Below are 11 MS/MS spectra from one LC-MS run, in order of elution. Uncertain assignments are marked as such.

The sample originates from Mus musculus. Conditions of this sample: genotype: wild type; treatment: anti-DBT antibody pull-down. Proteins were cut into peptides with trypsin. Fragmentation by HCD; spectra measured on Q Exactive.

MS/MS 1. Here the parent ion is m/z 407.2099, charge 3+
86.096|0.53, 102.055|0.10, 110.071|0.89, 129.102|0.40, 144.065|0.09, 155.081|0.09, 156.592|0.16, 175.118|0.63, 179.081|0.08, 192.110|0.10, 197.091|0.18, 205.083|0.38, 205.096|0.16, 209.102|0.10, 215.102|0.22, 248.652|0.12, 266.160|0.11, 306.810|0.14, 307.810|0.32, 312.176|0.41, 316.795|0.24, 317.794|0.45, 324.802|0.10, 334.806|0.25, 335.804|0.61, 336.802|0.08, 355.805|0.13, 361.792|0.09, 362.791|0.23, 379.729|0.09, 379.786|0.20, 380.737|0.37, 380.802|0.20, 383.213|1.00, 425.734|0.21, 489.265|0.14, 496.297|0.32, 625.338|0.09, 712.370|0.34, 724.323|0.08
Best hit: (ac)-EAHKSEIAHR (75%)
Marked peaks: {"y3": 383.21, "imm. H": 110.07, "y1": 175.12, "imm. L/I": 86.10, "y2": 312.18, "y6": 712.37, "y4": 496.30, "a2": 215.10, "y2^2+": 156.59, "y8^2+": 489.27, "y4^2+": 248.65, "int(HK)": 266.16, "imm. E": 102.06, "y3^2+": 192.11, "int(AH)": 209.10, "y5": 625.34, "a1": 144.07, "b6": 724.32}

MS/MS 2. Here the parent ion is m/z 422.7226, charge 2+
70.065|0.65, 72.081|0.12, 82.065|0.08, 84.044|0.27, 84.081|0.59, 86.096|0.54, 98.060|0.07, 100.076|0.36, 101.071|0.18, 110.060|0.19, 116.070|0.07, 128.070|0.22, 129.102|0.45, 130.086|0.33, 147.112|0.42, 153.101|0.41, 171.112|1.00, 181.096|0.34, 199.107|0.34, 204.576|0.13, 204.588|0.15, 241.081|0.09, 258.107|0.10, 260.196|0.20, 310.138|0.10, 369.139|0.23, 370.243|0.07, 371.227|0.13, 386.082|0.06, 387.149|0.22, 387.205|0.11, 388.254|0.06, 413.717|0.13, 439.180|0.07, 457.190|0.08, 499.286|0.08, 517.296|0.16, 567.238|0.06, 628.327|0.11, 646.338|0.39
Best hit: (+26)-ATEEQLK (80%)
Marked peaks: {"a2": 171.11, "a1": 70.07, "imm. K-NH3": 84.08, "imm. L/I": 86.10, "y1-H2O": 129.10, "y1": 147.11, "y5": 646.34, "b2": 199.11, "b2-H2O": 181.10, "y1-NH3": 130.09, "imm. E-H2O": 84.04, "int(EEQ-H2O)": 369.14, "int(EEQ)": 387.15, "y2": 260.20, "imm. Q": 101.07, "y4": 517.30, "parent-H2O^2+": 413.72, "y3-NH3": 371.23, "y5-H2O": 628.33, "b3-H2O": 310.14, "int(EQ)": 258.11, "b4": 457.19, "y4-H2O": 499.29, "b1": 98.06, "b4-H2O": 439.18, "y3-H2O": 370.24, "y3": 388.25, "b5-H2O": 567.24}

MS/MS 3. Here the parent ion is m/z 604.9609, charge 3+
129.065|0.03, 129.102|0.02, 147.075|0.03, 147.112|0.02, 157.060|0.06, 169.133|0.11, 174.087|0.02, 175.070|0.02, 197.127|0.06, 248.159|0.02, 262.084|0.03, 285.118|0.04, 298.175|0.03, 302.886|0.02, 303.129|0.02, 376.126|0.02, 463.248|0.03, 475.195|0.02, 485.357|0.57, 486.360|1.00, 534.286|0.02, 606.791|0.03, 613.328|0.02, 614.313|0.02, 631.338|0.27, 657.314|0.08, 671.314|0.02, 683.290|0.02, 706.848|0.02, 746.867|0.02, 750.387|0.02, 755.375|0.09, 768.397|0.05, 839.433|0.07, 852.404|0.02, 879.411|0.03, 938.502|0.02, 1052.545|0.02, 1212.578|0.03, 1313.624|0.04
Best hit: NADVVLLC(cam)GDLNM(ox)HPK picked at isotope +1 (45%) or N(deam)ADVVLLC(cam)GDLNM(ox)HPK (5%)
Marked peaks for the first candidate: {"y6": 755.38, "y11^2+": 657.31, "y11": 1313.62, "y1-H2O": 129.10, "y12^2+": 706.85, "y7-H2O": 852.40, "y1": 147.11}

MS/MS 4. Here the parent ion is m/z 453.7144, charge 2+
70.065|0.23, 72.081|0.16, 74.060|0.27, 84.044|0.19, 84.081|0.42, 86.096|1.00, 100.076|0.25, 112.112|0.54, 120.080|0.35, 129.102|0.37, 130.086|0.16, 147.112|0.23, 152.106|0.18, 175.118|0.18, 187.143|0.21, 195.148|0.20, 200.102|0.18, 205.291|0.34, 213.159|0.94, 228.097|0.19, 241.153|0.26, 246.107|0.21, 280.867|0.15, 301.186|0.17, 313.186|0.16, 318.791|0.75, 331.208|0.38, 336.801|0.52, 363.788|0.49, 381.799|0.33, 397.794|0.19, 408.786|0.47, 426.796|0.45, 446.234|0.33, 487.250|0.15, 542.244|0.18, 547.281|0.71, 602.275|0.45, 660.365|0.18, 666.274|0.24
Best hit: (+26)-LTDADAM(ox)K (30%)
Marked peaks: {"imm. L/I": 86.10, "a2": 213.16, "a1": 112.11, "y6-CH4SO": 602.28, "imm. K-NH3": 84.08, "y1-H2O": 129.10, "imm. T": 74.06, "b2": 241.15, "y6": 666.27, "y1": 147.11, "b5": 542.24, "y3-CH4SO": 301.19, "y1-NH3": 130.09, "y5-CH4SO": 487.25}

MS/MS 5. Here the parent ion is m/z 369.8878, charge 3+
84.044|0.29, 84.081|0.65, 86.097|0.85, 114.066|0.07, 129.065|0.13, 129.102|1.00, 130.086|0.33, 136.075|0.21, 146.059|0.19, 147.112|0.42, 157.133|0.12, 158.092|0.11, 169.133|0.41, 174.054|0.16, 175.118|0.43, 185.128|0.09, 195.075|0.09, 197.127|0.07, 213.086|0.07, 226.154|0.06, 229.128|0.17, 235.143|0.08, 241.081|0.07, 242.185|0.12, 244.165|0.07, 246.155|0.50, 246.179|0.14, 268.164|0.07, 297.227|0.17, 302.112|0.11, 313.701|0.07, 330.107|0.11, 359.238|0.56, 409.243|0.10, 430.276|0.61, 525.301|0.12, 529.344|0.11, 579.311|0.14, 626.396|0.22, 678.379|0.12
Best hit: EE(-h2o)LKPVALAR (45%) or E(-h2o)ELKPVALAR (45%)
Marked peaks for the first candidate: {"imm. L/I": 86.10, "imm. K-NH3": 84.08, "y4": 430.28, "y3": 359.24, "y2": 246.16, "y1": 175.12, "int(PV-CO)": 169.13, "imm. E-H2O": 84.04, "y6": 626.40, "y2-NH3": 229.13, "b5": 579.31, "int(LK)": 242.19, "b6": 678.38, "int(AL-CO)": 157.13, "y5": 529.34, "y1-NH3": 158.09, "int(AL)": 185.13, "y6^2+": 313.70, "a2": 213.09, "b2": 241.08, "int(PV)": 197.13, "int(PVA)": 268.16, "int(KP)": 226.15}

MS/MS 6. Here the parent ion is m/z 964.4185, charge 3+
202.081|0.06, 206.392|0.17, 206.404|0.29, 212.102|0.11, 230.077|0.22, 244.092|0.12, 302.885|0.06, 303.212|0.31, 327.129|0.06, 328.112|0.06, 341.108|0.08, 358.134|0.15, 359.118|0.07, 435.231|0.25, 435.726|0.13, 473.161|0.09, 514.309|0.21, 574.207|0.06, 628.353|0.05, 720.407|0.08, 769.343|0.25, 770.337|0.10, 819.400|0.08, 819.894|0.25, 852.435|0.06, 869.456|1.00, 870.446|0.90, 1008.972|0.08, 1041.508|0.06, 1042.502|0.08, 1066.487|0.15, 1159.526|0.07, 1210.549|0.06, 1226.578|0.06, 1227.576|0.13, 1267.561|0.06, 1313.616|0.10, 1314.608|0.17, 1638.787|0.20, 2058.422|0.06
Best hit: NDQDTWDYTNPNLSGQ(deam)GDPGSNPNKR (70%) or NDQDTWDYTNPN(deam)LSGQGDPGSNPNKR (20%)
Marked peaks for the first candidate: {"y8": 869.46, "y2": 303.21, "y16^2+": 819.89, "y8^2+": 435.23, "b2": 230.08, "y4": 514.31, "y16": 1638.79, "y13": 1314.61, "b3": 358.13, "y20^2+": 1066.49, "y12": 1227.58, "int(DQ)": 244.09, "int(NP)": 212.10, "b4": 473.16, "b3-NH3": 341.11, "y10 M+1": 1042.50, "y19^2+": 1008.97, "y21^2+": 1159.53, "int(DQD)": 359.12, "a2": 202.08, "b5": 574.21, "y23^2+": 1267.56, "y10": 1041.51, "y12-NH3": 1210.55, "y8-NH3": 852.44, "int(GDPG)": 327.13, "y5": 628.35}

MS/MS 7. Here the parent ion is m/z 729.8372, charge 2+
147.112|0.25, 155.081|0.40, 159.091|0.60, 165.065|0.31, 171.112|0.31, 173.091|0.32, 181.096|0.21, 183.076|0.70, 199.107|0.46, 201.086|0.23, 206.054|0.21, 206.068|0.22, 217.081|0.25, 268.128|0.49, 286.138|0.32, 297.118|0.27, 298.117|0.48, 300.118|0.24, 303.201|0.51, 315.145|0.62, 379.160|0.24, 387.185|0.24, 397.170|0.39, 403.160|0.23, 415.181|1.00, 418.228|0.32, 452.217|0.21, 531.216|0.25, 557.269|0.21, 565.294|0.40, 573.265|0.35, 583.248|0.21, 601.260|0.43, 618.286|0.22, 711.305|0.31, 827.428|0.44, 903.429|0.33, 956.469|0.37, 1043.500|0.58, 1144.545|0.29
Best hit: (ac)-ASNTSEVYFDGVK (85%)
Marked peaks: {"b2-H2O": 183.08, "y9": 1043.50, "y3": 303.20, "y7": 827.43, "y5": 565.29, "y8": 956.47, "a2": 173.09, "y4": 418.23, "y10": 1144.55, "b3-H2O": 297.12, "y1": 147.11, "b2": 201.09}

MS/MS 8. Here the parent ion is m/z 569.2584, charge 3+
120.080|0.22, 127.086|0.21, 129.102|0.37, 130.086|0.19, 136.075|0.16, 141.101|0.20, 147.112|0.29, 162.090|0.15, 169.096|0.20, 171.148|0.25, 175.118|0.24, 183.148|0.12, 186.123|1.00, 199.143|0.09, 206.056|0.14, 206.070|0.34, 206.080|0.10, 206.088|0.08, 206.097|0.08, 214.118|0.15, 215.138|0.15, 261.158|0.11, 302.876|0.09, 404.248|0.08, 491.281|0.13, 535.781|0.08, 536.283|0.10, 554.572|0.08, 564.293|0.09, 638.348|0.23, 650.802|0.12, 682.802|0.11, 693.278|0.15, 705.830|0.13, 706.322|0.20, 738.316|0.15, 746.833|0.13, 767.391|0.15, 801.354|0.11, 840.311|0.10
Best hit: NVQAEEM(ox)VEFSSGLK, carrying a sodium ion in place of a proton (+21.982 Da) at an undetermined site (90%)
Marked peaks: {"a2": 186.12, "y1-H2O": 129.10, "y1": 147.11, "y6": 638.35, "imm. F": 120.08, "y1-NH3": 130.09, "y13-NH3^2+": 738.32, "b2": 214.12, "y7": 767.39, "b6": 693.28, "y5": 491.28, "y13^2+": 746.83, "y12-CH4SO^2+": 650.80, "y12^2+": 682.80, "b7": 840.31, "y4": 404.25}

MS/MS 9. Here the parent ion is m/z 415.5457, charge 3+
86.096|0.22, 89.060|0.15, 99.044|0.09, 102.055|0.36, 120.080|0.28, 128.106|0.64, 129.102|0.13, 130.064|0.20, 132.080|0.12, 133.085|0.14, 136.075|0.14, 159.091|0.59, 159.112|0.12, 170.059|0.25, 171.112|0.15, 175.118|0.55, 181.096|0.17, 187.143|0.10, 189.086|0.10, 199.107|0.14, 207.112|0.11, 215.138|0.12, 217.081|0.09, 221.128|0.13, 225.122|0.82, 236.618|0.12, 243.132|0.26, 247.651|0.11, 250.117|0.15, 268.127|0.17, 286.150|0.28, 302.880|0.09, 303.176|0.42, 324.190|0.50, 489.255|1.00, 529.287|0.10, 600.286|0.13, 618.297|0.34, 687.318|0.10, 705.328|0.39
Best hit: (ac)-LSVPTSEWQR (90%)
Marked peaks: {"y3": 489.26, "b2-H2O": 225.12, "a1": 128.11, "imm. W": 159.09, "y1": 175.12, "b3-H2O": 324.19, "y2": 303.18, "y5": 705.33, "imm. E": 102.06, "y4": 618.30, "y2-NH3": 286.15, "b2": 243.13, "imm. L/I": 86.10, "int(PT-H2O)": 181.10, "int(PT-CO)": 171.11, "int(PT)": 199.11, "y4-H2O": 600.29, "y3-NH3^2+": 236.62, "a2": 215.14, "int(TS)": 189.09, "y5-H2O": 687.32, "int(SE)": 217.08}

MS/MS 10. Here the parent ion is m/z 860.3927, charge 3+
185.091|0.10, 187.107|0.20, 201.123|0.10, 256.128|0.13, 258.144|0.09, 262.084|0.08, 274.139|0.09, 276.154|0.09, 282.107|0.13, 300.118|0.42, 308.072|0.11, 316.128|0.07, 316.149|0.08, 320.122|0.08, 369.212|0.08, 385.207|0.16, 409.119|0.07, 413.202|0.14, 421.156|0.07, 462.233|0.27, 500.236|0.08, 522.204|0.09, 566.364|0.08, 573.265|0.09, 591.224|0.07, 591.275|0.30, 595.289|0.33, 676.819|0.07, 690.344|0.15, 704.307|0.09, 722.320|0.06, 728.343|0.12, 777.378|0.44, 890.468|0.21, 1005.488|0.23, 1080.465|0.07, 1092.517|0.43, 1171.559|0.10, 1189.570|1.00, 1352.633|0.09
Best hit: SVSLTC(cam)M(ox)IN(deam)GFYPSDISVEWEK (90%)
Marked peaks: {"y10": 1189.57, "y6": 777.38, "y9": 1092.52, "int(PSD)": 300.12, "y10^2+": 595.29, "y4": 591.28, "y3": 462.23, "y8": 1005.49, "b2": 187.11, "y5": 690.34, "int(PSDI)": 413.20, "b3-H2O": 256.13, "int(PSD-H2O)": 282.11, "int(C(cam)M(ox))": 308.07, "y10-H2O": 1171.56, "int(PS)": 185.09, "int(SL)": 201.12, "y2": 276.15, "y2-H2O": 258.14, "b3": 274.14, "int(LTC(cam)M(ox))": 522.20, "y11": 1352.63, "y4-H2O": 573.27, "int(SDI)": 316.15, "b4-H2O": 369.21, "int(TC(cam))": 262.08, "int(PSDIS)": 500.24, "int(N(deam)GF)": 320.12, "int(TC(cam)M(ox))": 409.12, "b10": 1080.47, "int(C(cam)M(ox)I)": 421.16, "int(EW)": 316.13, "y11^2+": 676.82}

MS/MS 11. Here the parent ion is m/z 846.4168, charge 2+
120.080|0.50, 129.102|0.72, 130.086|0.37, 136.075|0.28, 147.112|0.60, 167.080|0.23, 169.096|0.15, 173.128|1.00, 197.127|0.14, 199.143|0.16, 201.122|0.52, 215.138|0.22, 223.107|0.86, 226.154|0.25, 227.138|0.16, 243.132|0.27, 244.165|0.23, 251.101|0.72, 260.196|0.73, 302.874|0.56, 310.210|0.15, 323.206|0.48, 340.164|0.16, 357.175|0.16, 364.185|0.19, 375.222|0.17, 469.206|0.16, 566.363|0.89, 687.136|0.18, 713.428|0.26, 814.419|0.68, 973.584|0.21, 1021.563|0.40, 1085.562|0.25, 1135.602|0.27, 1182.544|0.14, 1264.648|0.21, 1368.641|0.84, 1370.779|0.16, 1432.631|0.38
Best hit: SYLENPAFM(ox)LLDLK, carrying a sodium ion in place of a proton (+21.982 Da) at an undetermined site (40%)
Marked peaks: {"a2": 223.11, "b12-CH4SO": 1368.64, "y2": 260.20, "b2": 251.10, "y1-H2O": 129.10, "parent-CH4SO^2+": 814.42, "y1": 147.11, "imm. F": 120.08, "y9-CH4SO": 1021.56, "b12": 1432.63, "y1-NH3": 130.09, "imm. Y": 136.08, "y10-CH4SO": 1135.60, "y9": 1085.56, "y11-CH4SO": 1264.65, "b3": 364.19, "int(LEN)": 357.18, "b10": 1182.54}